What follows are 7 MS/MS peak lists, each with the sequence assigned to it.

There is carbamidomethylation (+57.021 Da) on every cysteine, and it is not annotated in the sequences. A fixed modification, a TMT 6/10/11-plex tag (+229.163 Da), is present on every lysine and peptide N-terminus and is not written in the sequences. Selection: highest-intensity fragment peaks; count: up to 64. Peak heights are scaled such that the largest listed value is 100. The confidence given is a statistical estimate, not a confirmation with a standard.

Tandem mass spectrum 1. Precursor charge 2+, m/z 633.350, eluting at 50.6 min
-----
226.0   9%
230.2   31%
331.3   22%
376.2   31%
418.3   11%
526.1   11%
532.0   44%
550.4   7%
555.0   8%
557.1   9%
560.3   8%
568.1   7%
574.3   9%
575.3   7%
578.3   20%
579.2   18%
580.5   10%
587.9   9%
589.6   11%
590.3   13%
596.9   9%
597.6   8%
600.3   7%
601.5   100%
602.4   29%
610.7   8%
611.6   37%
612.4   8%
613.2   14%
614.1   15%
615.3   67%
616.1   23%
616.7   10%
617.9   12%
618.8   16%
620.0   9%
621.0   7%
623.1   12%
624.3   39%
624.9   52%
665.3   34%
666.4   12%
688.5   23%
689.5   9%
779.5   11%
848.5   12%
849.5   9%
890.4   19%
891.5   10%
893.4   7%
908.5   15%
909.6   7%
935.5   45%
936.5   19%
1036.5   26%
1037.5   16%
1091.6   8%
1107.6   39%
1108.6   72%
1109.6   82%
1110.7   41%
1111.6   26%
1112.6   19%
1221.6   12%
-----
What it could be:
1) TSCSPQK - 95%
Modified residues: only the fixed ones | Molecular formula: C47[13C]8H94N12[15N]2O17S | Matched intensity: 33% | Cleavages seen: 5 of 6
Fragment ions:
-----
226.0   9% [n/a]
230.2   31% [n/a]
331.3   22% [b(1)]
376.2   31% [y(1)]
418.3   11% [b(2)]
526.1   11% [n/a]
532.0   44% [n/a]
550.4   7% [a(3)]
555.0   8% [n/a]
557.1   9% [n/a]
560.3   8% [b(3)-H2O]
568.1   7% [n/a]
574.3   9% [n/a]
575.3   7% [n/a]
578.3   20% [b(3)]
579.2   18% [n/a]
580.5   10% [n/a]
587.9   9% [n/a]
589.6   11% [n/a]
590.3   13% [n/a]
596.9   9% [n/a]
597.6   8% [n/a]
600.3   7% [n/a]
601.5   100% [y(3)]
602.4   29% [y(3) M+1]
610.7   8% [n/a]
611.6   37% [n/a]
612.4   8% [n/a]
613.2   14% [n/a]
614.1   15% [n/a]
615.3   67% [n/a]
616.1   23% [n/a]
616.7   10% [n/a]
617.9   12% [n/a]
618.8   16% [n/a]
620.0   9% [n/a]
621.0   7% [n/a]
623.1   12% [n/a]
624.3   39% [precursor-H2O^2]
624.9   52% [n/a]
665.3   34% [b(4)]
666.4   12% [b(4) M+1]
688.5   23% [y(4)]
689.5   9% [y(4) M+1]
779.5   11% [n/a]
848.5   12% [y(5)]
849.5   9% [n/a]
890.4   19% [b(6)]
891.5   10% [b(6) M+1]
893.4   7% [n/a]
908.5   15% [n/a]
909.6   7% [n/a]
935.5   45% [y(6)]
936.5   19% [y(6) M+1]
1036.5   26% [n/a]
1037.5   16% [n/a]
1091.6   8% [n/a]
1107.6   39% [n/a]
1108.6   72% [n/a]
1109.6   82% [n/a]
1110.7   41% [n/a]
1111.6   26% [n/a]
1112.6   19% [n/a]
1221.6   12% [n/a]
-----

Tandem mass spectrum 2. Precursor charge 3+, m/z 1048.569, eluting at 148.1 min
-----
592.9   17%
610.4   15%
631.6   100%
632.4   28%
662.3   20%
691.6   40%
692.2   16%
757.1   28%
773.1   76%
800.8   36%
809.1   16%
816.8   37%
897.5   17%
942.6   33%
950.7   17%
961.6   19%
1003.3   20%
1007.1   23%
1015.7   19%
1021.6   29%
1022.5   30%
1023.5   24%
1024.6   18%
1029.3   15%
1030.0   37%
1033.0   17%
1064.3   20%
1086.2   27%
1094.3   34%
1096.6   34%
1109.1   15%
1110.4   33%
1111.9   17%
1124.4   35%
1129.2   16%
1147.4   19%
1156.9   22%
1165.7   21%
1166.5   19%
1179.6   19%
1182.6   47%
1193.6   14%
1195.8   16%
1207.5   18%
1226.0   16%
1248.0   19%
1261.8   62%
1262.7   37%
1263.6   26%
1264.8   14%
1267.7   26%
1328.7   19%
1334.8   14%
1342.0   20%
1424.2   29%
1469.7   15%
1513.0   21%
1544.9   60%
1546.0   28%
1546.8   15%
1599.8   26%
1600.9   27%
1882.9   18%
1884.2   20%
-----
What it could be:
1) LFTAPTFTGSFLSPWPPAVTDASFK - 90%
Modified residues: only the fixed ones | Molecular formula: C146[13C]8H225N29[15N]2O39 | Matched intensity: 43% | Cleavages seen: 7 of 24 | Protein match: Sphingomyelin phosphodiesterase 4 (SMPD4, Q9NXE4) | Protein positions: 542-566
Fragment ions:
-----
592.9   17% [n/a]
610.4   15% [y(3)]
631.6   100% [y(10)^2]
632.4   28% [n/a]
662.3   20% [b(4)]
691.6   40% [n/a]
692.2   16% [n/a]
757.1   28% [b(12)^2]
773.1   76% [y(12)^2]
800.8   36% [b(13)^2]
809.1   16% [n/a]
816.8   37% [y(13)^2]
897.5   17% [y(6)]
942.6   33% [n/a]
950.7   17% [n/a]
961.6   19% [n/a]
1003.3   20% [n/a]
1007.1   23% [n/a]
1015.7   19% [n/a]
1021.6   29% [n/a]
1022.5   30% [n/a]
1023.5   24% [n/a]
1024.6   18% [n/a]
1029.3   15% [n/a]
1030.0   37% [b(17)-H2O^2]
1033.0   17% [n/a]
1064.3   20% [n/a]
1086.2   27% [n/a]
1094.3   34% [n/a]
1096.6   34% [n/a]
1109.1   15% [n/a]
1110.4   33% [n/a]
1111.9   17% [n/a]
1124.4   35% [b(19)^2]
1129.2   16% [n/a]
1147.4   19% [n/a]
1156.9   22% [n/a]
1165.7   21% [b(9)]
1166.5   19% [n/a]
1179.6   19% [n/a]
1182.6   47% [n/a]
1193.6   14% [n/a]
1195.8   16% [n/a]
1207.5   18% [n/a]
1226.0   16% [n/a]
1248.0   19% [n/a]
1261.8   62% [y(10)]
1262.7   37% [y(10) M+1]
1263.6   26% [n/a]
1264.8   14% [n/a]
1267.7   26% [b(22)^2]
1328.7   19% [n/a]
1334.8   14% [n/a]
1342.0   20% [n/a]
1424.2   29% [n/a]
1469.7   15% [n/a]
1513.0   21% [b(12)]
1544.9   60% [y(12)]
1546.0   28% [y(12) M+1]
1546.8   15% [n/a]
1599.8   26% [b(13)]
1600.9   27% [b(13) M+1]
1882.9   18% [b(15)]
1884.2   20% [n/a]
-----

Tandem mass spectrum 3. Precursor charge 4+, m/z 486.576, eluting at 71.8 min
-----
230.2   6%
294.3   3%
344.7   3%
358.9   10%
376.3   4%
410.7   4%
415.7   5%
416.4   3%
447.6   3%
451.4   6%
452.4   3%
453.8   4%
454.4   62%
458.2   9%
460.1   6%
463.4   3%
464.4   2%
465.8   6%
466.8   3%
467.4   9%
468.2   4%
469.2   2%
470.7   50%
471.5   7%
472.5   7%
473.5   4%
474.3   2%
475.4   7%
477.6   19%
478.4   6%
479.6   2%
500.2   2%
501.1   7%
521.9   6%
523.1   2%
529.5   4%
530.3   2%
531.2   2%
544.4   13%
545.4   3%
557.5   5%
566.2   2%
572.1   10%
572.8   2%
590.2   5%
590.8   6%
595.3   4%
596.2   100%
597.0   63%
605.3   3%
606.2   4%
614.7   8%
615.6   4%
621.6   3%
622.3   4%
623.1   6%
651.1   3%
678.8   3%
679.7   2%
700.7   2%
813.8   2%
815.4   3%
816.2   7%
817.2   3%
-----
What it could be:
1) KENIVKPAK - 90%
Modified residues: only the fixed ones | Molecular formula: C78[13C]16H163N17[15N]4O21 | Matched intensity: 8% | Cleavages seen: 3 of 8 | Protein match: E3 ubiquitin-protein ligase RBBP6 (RBBP6, Q7Z6E9) | Protein positions: 1031-1039
Fragment ions:
-----
230.2   6% [n/a]
294.3   3% [n/a]
344.7   3% [n/a]
358.9   10% [b(2)^2]
376.3   4% [y(1)]
410.7   4% [n/a]
415.7   5% [n/a]
416.4   3% [n/a]
447.6   3% [n/a]
451.4   6% [n/a]
452.4   3% [n/a]
453.8   4% [n/a]
454.4   62% [n/a]
458.2   9% [n/a]
460.1   6% [n/a]
463.4   3% [n/a]
464.4   2% [n/a]
465.8   6% [n/a]
466.8   3% [n/a]
467.4   9% [b(6)^3]
468.2   4% [n/a]
469.2   2% [n/a]
470.7   50% [n/a]
471.5   7% [n/a]
472.5   7% [n/a]
473.5   4% [n/a]
474.3   2% [n/a]
475.4   7% [n/a]
477.6   19% [n/a]
478.4   6% [n/a]
479.6   2% [n/a]
500.2   2% [n/a]
501.1   7% [n/a]
521.9   6% [n/a]
523.1   2% [n/a]
529.5   4% [n/a]
530.3   2% [n/a]
531.2   2% [n/a]
544.4   13% [y(3)]
545.4   3% [y(3) M+1]
557.5   5% [n/a]
566.2   2% [n/a]
572.1   10% [n/a]
572.8   2% [n/a]
590.2   5% [n/a]
590.8   6% [n/a]
595.3   4% [n/a]
596.2   100% [n/a]
597.0   63% [n/a]
605.3   3% [n/a]
606.2   4% [n/a]
614.7   8% [y(7)^2]
615.6   4% [n/a]
621.6   3% [n/a]
622.3   4% [n/a]
623.1   6% [n/a]
651.1   3% [n/a]
678.8   3% [n/a]
679.7   2% [n/a]
700.7   2% [n/a]
813.8   2% [n/a]
815.4   3% [n/a]
816.2   7% [n/a]
817.2   3% [n/a]
-----

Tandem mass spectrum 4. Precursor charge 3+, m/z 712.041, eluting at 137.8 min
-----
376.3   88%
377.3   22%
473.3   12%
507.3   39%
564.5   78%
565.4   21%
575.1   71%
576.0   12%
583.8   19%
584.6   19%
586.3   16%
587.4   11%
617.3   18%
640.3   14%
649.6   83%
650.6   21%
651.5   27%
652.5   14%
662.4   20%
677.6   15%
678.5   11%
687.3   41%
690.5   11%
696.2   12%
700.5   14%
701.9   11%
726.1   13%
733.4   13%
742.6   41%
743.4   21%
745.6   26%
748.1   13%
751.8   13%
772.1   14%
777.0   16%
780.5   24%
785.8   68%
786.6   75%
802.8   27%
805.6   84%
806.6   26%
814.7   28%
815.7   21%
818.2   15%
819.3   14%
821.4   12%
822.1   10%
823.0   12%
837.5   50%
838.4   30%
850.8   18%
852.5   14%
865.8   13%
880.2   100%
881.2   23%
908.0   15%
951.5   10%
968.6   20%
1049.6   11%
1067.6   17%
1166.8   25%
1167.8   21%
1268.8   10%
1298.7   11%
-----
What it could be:
1) LQSFFGGTVMGESGMK - 99%
Modified residues: only the fixed ones | Molecular formula: C89[13C]8H154N20[15N]2O27S2 | Matched intensity: 59% | Cleavages seen: 8 of 15 | Protein match: Integrin alpha-3 (ITGA3, P26006) | Protein positions: 771-786
Fragment ions:
-----
376.3   88% [y(1)]
377.3   22% [y(1) M+1]
473.3   12% [n/a]
507.3   39% [y(2)]
564.5   78% [y(3)]
565.4   21% [y(3) M+1]
575.1   71% [b(9)-H2O^2]
576.0   12% [n/a]
583.8   19% [b(9)^2]
584.6   19% [n/a]
586.3   16% [n/a]
587.4   11% [n/a]
617.3   18% [n/a]
640.3   14% [n/a]
649.6   83% [b(10)^2]
650.6   21% [n/a]
651.5   27% [y(4)]
652.5   14% [y(4) M+1]
662.4   20% [n/a]
677.6   15% [n/a]
678.5   11% [n/a]
687.3   41% [n/a]
690.5   11% [n/a]
696.2   12% [n/a]
700.5   14% [n/a]
701.9   11% [n/a]
726.1   13% [n/a]
733.4   13% [n/a]
742.6   41% [b(12)^2]
743.4   21% [n/a]
745.6   26% [n/a]
748.1   13% [n/a]
751.8   13% [n/a]
772.1   14% [n/a]
777.0   16% [n/a]
780.5   24% [y(5)]
785.8   68% [b(13)^2]
786.6   75% [n/a]
802.8   27% [n/a]
805.6   84% [b(14)-H2O^2]
806.6   26% [n/a]
814.7   28% [b(14)^2]
815.7   21% [n/a]
818.2   15% [n/a]
819.3   14% [n/a]
821.4   12% [n/a]
822.1   10% [n/a]
823.0   12% [n/a]
837.5   50% [y(6)]
838.4   30% [y(6) M+1]
850.8   18% [n/a]
852.5   14% [b(5)]
865.8   13% [n/a]
880.2   100% [b(15)^2]
881.2   23% [n/a]
908.0   15% [n/a]
951.5   10% [y(7)-NH3]
968.6   20% [y(7)]
1049.6   11% [n/a]
1067.6   17% [y(8) or b(8)]
1166.8   25% [b(9)]
1167.8   21% [b(9) M+1]
1268.8   10% [n/a]
1298.7   11% [n/a]
-----

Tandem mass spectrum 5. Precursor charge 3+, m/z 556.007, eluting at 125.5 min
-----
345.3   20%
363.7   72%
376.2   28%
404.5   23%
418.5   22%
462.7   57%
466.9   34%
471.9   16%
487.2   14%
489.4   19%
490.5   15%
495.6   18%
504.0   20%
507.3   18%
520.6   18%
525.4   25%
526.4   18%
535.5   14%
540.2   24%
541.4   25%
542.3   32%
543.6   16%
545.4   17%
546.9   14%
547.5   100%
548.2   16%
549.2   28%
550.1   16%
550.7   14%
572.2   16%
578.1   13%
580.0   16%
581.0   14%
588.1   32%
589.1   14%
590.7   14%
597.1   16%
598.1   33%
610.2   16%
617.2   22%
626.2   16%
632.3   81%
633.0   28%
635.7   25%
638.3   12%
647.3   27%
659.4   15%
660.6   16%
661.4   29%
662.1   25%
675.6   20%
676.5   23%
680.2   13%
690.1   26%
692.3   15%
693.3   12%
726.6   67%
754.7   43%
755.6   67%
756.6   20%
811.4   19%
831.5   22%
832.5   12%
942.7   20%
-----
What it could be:
1) KTFPFLEGLR - 90%
Modified residues: only the fixed ones | Molecular formula: C74[13C]8H130N16[15N]2O18 | Matched intensity: 15% | Cleavages seen: 5 of 9
Fragment ions:
-----
345.3   20% [y(3)]
363.7   72% [n/a]
376.2   28% [n/a]
404.5   23% [n/a]
418.5   22% [b(3)^2]
462.7   57% [n/a]
466.9   34% [b(4)^2]
471.9   16% [n/a]
487.2   14% [n/a]
489.4   19% [n/a]
490.5   15% [n/a]
495.6   18% [n/a]
504.0   20% [n/a]
507.3   18% [n/a]
520.6   18% [n/a]
525.4   25% [n/a]
526.4   18% [n/a]
535.5   14% [n/a]
540.2   24% [y(9)^2 or b(5)^2]
541.4   25% [n/a]
542.3   32% [n/a]
543.6   16% [n/a]
545.4   17% [n/a]
546.9   14% [n/a]
547.5   100% [n/a]
548.2   16% [n/a]
549.2   28% [n/a]
550.1   16% [n/a]
550.7   14% [n/a]
572.2   16% [n/a]
578.1   13% [n/a]
580.0   16% [n/a]
581.0   14% [n/a]
588.1   32% [b(6)-H2O^2]
589.1   14% [n/a]
590.7   14% [n/a]
597.1   16% [b(6)^2]
598.1   33% [n/a]
610.2   16% [n/a]
617.2   22% [n/a]
626.2   16% [n/a]
632.3   81% [n/a]
633.0   28% [n/a]
635.7   25% [n/a]
638.3   12% [n/a]
647.3   27% [n/a]
659.4   15% [n/a]
660.6   16% [n/a]
661.4   29% [b(7)^2]
662.1   25% [n/a]
675.6   20% [n/a]
676.5   23% [n/a]
680.2   13% [n/a]
690.1   26% [b(8)^2]
692.3   15% [n/a]
693.3   12% [n/a]
726.6   67% [n/a]
754.7   43% [n/a]
755.6   67% [n/a]
756.6   20% [n/a]
811.4   19% [n/a]
831.5   22% [y(7)]
832.5   12% [y(7) M+1]
942.7   20% [n/a]
-----

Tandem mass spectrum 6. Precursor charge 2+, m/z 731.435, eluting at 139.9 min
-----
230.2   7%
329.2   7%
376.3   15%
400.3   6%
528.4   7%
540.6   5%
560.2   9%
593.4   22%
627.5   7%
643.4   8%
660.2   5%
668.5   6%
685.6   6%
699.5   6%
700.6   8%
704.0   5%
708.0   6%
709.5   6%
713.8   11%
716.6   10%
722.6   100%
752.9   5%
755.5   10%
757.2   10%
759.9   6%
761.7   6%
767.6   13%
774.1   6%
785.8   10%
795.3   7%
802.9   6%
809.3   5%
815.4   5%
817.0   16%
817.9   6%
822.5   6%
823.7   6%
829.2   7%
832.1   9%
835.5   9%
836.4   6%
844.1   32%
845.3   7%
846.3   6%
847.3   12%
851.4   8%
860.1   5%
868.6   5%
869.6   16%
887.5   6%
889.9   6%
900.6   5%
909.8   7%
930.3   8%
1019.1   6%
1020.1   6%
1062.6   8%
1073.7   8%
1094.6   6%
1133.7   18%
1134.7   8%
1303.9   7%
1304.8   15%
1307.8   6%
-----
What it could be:
1) VAQVLEGFITR - 99%
Modified residues: only the fixed ones | Molecular formula: C64[13C]4H113N16[15N]O18 | Matched intensity: 35% | Cleavages seen: 6 of 10 | Protein match: DNA-directed RNA polymerase, mitochondrial (POLRMT, O00411) | Protein positions: 977-987
Fragment ions:
-----
230.2   7% [n/a]
329.2   7% [b(1)]
376.3   15% [n/a]
400.3   6% [b(2)]
528.4   7% [b(3)]
540.6   5% [n/a]
560.2   9% [n/a]
593.4   22% [y(5)]
627.5   7% [b(4)]
643.4   8% [n/a]
660.2   5% [n/a]
668.5   6% [n/a]
685.6   6% [n/a]
699.5   6% [n/a]
700.6   8% [n/a]
704.0   5% [n/a]
708.0   6% [n/a]
709.5   6% [n/a]
713.8   11% [n/a]
716.6   10% [n/a]
722.6   100% [precursor-H2O^2]
752.9   5% [n/a]
755.5   10% [n/a]
757.2   10% [n/a]
759.9   6% [n/a]
761.7   6% [n/a]
767.6   13% [n/a]
774.1   6% [n/a]
785.8   10% [n/a]
795.3   7% [n/a]
802.9   6% [n/a]
809.3   5% [n/a]
815.4   5% [n/a]
817.0   16% [n/a]
817.9   6% [n/a]
822.5   6% [n/a]
823.7   6% [n/a]
829.2   7% [n/a]
832.1   9% [n/a]
835.5   9% [y(7)]
836.4   6% [y(7) M+1]
844.1   32% [n/a]
845.3   7% [n/a]
846.3   6% [n/a]
847.3   12% [n/a]
851.4   8% [n/a]
860.1   5% [n/a]
868.6   5% [n/a]
869.6   16% [b(6)]
887.5   6% [n/a]
889.9   6% [n/a]
900.6   5% [n/a]
909.8   7% [n/a]
930.3   8% [n/a]
1019.1   6% [n/a]
1020.1   6% [n/a]
1062.6   8% [y(9)]
1073.7   8% [b(8)]
1094.6   6% [n/a]
1133.7   18% [y(10)]
1134.7   8% [y(10) M+1]
1303.9   7% [n/a]
1304.8   15% [n/a]
1307.8   6% [n/a]
-----

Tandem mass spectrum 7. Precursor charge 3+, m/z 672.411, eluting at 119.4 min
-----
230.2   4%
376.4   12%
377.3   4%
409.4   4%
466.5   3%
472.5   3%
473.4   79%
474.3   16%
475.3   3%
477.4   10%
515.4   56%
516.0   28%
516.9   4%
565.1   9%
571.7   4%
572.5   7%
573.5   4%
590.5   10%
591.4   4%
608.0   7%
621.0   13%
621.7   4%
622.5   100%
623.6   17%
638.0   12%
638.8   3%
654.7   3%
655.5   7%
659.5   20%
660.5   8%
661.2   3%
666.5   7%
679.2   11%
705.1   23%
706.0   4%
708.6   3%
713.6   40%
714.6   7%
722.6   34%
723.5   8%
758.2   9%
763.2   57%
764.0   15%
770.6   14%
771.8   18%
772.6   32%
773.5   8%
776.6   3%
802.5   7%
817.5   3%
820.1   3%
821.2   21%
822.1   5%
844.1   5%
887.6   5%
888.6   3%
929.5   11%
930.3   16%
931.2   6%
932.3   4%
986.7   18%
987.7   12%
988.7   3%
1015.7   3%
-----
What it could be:
1) VKMPDVDISVPK - 99%
Modified residues: only the fixed ones | Molecular formula: C83[13C]12H162N17[15N]3O24S | Matched intensity: 61% | Cleavages seen: 9 of 11 | Protein match: Neuroblast differentiation-associated protein AHNAK (AHNAK, Q09666) | Protein positions: 5143-5154
Fragment ions:
-----
230.2   4% [n/a]
376.4   12% [y(1)]
377.3   4% [y(1) M+1]
409.4   4% [b(3)^2]
466.5   3% [n/a]
472.5   3% [n/a]
473.4   79% [y(2)]
474.3   16% [y(2) M+1]
475.3   3% [n/a]
477.4   10% [n/a]
515.4   56% [b(5)^2]
516.0   28% [n/a]
516.9   4% [n/a]
565.1   9% [b(6)^2]
571.7   4% [n/a]
572.5   7% [y(3)]
573.5   4% [n/a]
590.5   10% [n/a]
591.4   4% [n/a]
608.0   7% [n/a]
621.0   13% [n/a]
621.7   4% [n/a]
622.5   100% [b(7)^2]
623.6   17% [n/a]
638.0   12% [n/a]
638.8   3% [n/a]
654.7   3% [n/a]
655.5   7% [n/a]
659.5   20% [y(4)]
660.5   8% [y(4) M+1]
661.2   3% [n/a]
666.5   7% [n/a]
679.2   11% [b(8)^2]
705.1   23% [n/a]
706.0   4% [n/a]
708.6   3% [n/a]
713.6   40% [b(9)-H2O^2]
714.6   7% [n/a]
722.6   34% [b(9)^2]
723.5   8% [n/a]
758.2   9% [n/a]
763.2   57% [b(10)-H2O^2]
764.0   15% [n/a]
770.6   14% [n/a]
771.8   18% [n/a]
772.6   32% [y(5)]
773.5   8% [y(5) M+1]
776.6   3% [n/a]
802.5   7% [n/a]
817.5   3% [n/a]
820.1   3% [n/a]
821.2   21% [n/a]
822.1   5% [n/a]
844.1   5% [y(11)^2]
887.6   5% [y(6)]
888.6   3% [y(6) M+1]
929.5   11% [n/a]
930.3   16% [n/a]
931.2   6% [n/a]
932.3   4% [n/a]
986.7   18% [y(7)]
987.7   12% [y(7) M+1]
988.7   3% [n/a]
1015.7   3% [n/a]
-----

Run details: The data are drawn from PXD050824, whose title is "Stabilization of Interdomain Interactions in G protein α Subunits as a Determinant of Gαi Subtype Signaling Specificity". The sample comes from Homo sapiens. Digest: trypsin. Instrument: Orbitrap Fusion; fragmentation: CID. Fragment masses are of low resolution, good to about 0.5 m/z.